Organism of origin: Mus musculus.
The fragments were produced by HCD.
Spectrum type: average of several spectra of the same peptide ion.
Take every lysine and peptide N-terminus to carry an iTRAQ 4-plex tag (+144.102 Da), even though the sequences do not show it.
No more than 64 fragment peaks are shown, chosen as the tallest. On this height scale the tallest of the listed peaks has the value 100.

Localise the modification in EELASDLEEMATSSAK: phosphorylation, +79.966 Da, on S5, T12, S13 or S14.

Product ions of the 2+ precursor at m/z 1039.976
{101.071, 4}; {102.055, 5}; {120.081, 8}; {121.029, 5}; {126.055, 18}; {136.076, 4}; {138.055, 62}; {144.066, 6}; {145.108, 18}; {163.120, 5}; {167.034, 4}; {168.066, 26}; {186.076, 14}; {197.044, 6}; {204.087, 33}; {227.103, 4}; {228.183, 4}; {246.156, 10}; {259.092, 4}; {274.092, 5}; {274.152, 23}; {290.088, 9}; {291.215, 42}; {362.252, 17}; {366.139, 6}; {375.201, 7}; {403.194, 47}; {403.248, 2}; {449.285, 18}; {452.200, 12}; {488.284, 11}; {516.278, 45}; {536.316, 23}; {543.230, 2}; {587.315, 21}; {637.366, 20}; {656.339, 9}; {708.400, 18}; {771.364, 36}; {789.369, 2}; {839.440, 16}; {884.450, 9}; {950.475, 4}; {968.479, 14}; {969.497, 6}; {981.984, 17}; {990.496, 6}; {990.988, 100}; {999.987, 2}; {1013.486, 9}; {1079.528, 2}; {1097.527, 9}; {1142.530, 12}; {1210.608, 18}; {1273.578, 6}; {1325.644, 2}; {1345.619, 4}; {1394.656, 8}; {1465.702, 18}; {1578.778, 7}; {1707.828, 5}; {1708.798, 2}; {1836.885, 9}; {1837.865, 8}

It is on S5, making the peptide EELAS[Phospho]DLEEMATSSAK. The assignment to S5 agrees with y5 at 637.366, y6 at 708.400 and y10 at 1210.608, while the assignment to T12 does not. Checked against y4 at 536.316, y5 at 637.366 and y6 at 708.400: S5 fits, no fit for S13. Localization to S5 is in line with y4 at 536.316, y5 at 637.366 and y6 at 708.400; localization to S14 is not.

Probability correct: 99%
Fragment ions: 291.215: y1, 362.252: y2, 449.285: y3, 536.316: y4, 637.366: y5, 708.400: y6, 839.440: y7, 968.479: y8, 1097.527: y9, 1210.608: y10, 1325.644: y11, 274.152: b1, 403.194: b2, 516.278: b3, 587.315: b4, 950.475: y8-H2O, 1394.656: y12-H3PO4, 1465.702: y13-H3PO4, 1578.778: y14-H3PO4, 1707.828: y15-H3PO4, 656.339: b5-H3PO4, 771.364: b6-H3PO4, 884.450: b7-H3PO4, 1013.486: b8-H3PO4, 1142.530: b9-H3PO4, 1273.578: b10-H3PO4, 246.156: a1, 375.201: a2, 488.284: a3, 990.988: precursor-H3PO4^2, 259.092: int EE, 102.055: imm E, 145.108: tag ion, 969.497: y8 13C